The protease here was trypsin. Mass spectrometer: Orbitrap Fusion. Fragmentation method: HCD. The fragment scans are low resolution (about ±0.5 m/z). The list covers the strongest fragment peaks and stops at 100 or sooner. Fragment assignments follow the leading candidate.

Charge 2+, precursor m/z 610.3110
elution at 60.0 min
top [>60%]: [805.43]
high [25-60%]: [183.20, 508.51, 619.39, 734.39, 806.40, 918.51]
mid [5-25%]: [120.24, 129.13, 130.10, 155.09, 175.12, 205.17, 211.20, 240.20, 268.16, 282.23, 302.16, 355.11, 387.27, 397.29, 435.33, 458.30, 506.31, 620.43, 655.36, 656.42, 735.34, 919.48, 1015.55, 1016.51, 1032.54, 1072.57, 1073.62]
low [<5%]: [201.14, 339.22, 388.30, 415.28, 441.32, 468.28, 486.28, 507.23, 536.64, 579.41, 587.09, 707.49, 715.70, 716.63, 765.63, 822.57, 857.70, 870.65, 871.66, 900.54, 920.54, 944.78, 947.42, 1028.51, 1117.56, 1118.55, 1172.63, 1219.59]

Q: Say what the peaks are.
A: [(175.12, "y1 +R"), (435.33, "y3 +ME"), (506.31, "y4 +A"), (619.39, "y5 +I"), (734.39, "y6 +D"), (805.43, "y7 +A"), (918.51, "y8 +I"), (1015.55, "y9 +P"), (508.51, "y9²⁺"), (1072.57, "y10 +G"), (205.17, "b2 +FG"), (302.16, "b3 +P"), (415.28, "b4 +I"), (486.28, "b5 +A"), (900.54, "y8-H2O"), (397.29, "b4-H2O"), (468.28, "b5-H2O"), (387.27, "a4"), (458.30, "a5"), (507.23, "y4 13C"), (620.43, "y5 13C"), (735.34, "y6 13C"), (806.40, "y7 13C"), (919.48, "y8 13C"), (1016.51, "y9 13C"), (1073.62, "y10 13C")]

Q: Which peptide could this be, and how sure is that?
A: FGPIADIAMER 0.99

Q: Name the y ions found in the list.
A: y1, y3, y4, y5, y6, y7, y8, y9 and y10.

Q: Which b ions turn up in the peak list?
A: b2, b3, b4 and b5.